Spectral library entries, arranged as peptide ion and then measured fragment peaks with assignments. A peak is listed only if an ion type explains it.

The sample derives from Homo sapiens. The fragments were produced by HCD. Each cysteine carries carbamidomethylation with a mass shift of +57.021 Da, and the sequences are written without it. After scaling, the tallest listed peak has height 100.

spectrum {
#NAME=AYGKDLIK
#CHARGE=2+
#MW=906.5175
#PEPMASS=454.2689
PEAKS
836.486:6 <y7>
761.422:5 <b7>
673.429:72 <y6>
655.420:5 <y6-H2O>
648.340:13 <b6>
616.408:5 <y5>
535.256:7 <b5>
517.247:4 <b5-H2O>
488.312:11 <y4>
470.303:4 <y4-H2O>
464.220:4 <internal-YGKD>
418.751:8 <y7²⁺>
414.237:17 <internal-GKDL>
373.283:14 <y3>
342.205:9 <internal-DLI>
301.153:10 <internal-GKD>
260.199:5 <y2>
235.109:11 <b2>
229.120:8 <internal-DL>
207.114:100 <a2>
201.125:4 <internal-DL-CO>
186.125:11 <internal-GK>
147.114:31 <y1>
136.077:91 <immonium Y>
130.087:28 <y1-NH3>
129.103:31 <y1-H2O>
}
Estimated confidence: 99%

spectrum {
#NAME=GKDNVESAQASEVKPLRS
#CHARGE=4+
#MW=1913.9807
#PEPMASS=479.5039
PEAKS
986.569:25 <y9>
915.528:41 <y8>
828.502:19 <y7>
699.454:31 <y6>
636.849:16 <y12²⁺>
600.383:44 <y5>
557.815:9 <y10²⁺>
549.304:28 <y10-NH3²⁺>
548.811:18 <y10-H2O²⁺>
514.262:20 <b5>
497.240:12 <b5-NH3>
493.787:20 <y9²⁺>
472.289:100 <y4>
458.268:12 <y8²⁺>
455.262:12 <y4-NH3>
415.196:18 <b4>
398.168:22 <b4-NH3>
287.135:10 <internal-SAQ>
230.078:12 <internal-DN>
217.082:12 <internal-ES>
200.103:14 <internal-AQ>
199.072:10 <internal-ES-H2O>
186.124:13 <b2>
159.077:14 <internal-SA>
}
Estimated confidence: 99%